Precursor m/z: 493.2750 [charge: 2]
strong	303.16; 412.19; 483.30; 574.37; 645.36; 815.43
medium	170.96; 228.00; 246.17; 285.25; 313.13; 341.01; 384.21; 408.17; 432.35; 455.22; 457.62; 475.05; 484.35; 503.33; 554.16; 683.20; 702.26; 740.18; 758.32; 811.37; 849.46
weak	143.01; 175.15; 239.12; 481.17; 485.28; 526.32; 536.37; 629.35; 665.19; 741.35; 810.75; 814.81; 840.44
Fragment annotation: y1 = 175.15 | y2 = 246.17 | y4 = 432.35 | y5 = 503.33 | y6 = 574.37 | y7 = 645.36 | y9 = 815.43 | y9++ = 408.17 | b2 = 170.96 | b4 = 341.01 | b5 = 412.19 | b6 = 483.30 | b7 = 554.16 | b9 = 740.18 | b10 = 811.37 | y2-H2O = 228.00 | b7-H2O = 536.37 | a2 = 143.01 | a4 = 313.13 | a5 = 384.21 | a6 = 455.22 | a7 = 526.32 | b9 13C = 741.35
Likeliest peptide: VAAVAAAGEAR, 98%
Modifications: none | Molecular formula: C41H72N14O14 | Error: +0.2 ppm | Measured neutral mass: 984.535 Da | Order not shown by the fragments: V1-A2, A3-V4, G8-E9

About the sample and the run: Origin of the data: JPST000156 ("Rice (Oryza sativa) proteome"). The specimen is from Oryza sativa. Recorded for this sample: material: undifferentiated cultured cells; extract: tryptic digest; fraction: IEF fraction 4. Enzymatic digestion was performed using trypsin. Which instrument? LTQ Orbitrap. Fragment m/z values are accurate only to about 0.5.